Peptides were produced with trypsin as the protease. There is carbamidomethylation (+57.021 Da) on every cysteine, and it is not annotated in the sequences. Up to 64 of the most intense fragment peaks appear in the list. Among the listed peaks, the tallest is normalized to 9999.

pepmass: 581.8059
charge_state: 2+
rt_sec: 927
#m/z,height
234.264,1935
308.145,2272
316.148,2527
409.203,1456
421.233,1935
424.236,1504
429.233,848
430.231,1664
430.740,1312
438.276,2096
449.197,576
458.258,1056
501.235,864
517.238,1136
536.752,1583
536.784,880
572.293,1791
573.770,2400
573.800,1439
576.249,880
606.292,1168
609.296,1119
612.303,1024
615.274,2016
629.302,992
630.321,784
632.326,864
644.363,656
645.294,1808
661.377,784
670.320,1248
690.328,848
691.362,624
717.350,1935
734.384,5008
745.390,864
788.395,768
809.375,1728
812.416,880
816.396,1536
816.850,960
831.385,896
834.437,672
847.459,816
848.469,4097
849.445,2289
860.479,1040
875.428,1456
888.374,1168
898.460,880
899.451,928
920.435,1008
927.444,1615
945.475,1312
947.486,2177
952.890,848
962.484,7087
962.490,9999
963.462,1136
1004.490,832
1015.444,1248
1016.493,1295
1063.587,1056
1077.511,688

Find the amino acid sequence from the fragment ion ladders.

In neutral form, the 2+ precursor at m/z 581.8059 has a mass of 1161.597 Da.

For the y series, read from the C-terminus and start from water plus a proton (19.018):
y ion 606.292: +587.274 = unidentified residues
y ion 734.384: +128.092 = K
y ion 847.459: +113.075 = L/I
y ion 962.490: +115.031 = D
Step from the final y ion to the whole peptide (MH+): 200.11 = perhaps L/I + S, or T + V (order unknown)

b-ion ladder, read starting at the N-terminus, from a single proton (1.007):
b ion 316.148: +315.141 = perhaps E + W (order unknown)
b ion 429.233: +113.085 = L/I
b ion 644.363: +215.130 = perhaps K + S (order unknown)
b ion 945.475: +301.112 = perhaps D + W (order unknown)
b ion 1016.493: +71.018 = A
Remaining mass between the last b ion and MH+ - H2O: 128.10 = K

Given the precursor mass, the b ion at 644.363 and the y ion at 606.292 break bonds that are 87.04 apart: S

Reading, N- to C-terminus: <gap 200.11>DLKS<gap 301.112>AK (unresolved stretches are given as masses). L stands for leucine or isoleucine, which have the same mass.

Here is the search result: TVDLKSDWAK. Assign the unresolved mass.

- TV: calculated 200.116, observed 200.11
- DW: calculated 301.106, observed 301.112
The peptide's calculated mass is 1161.603 Da.

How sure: high, 99%
Ion assignments: y8 962.490, y6 734.384, b3 316.148, y6-NH3 717.350, b8-H2O 927.444, y7 2+ 424.236, b8 945.475, b9 1016.493, y5 606.292, internal KSDW 517.238, b4 429.233, y7 847.459, b6 644.363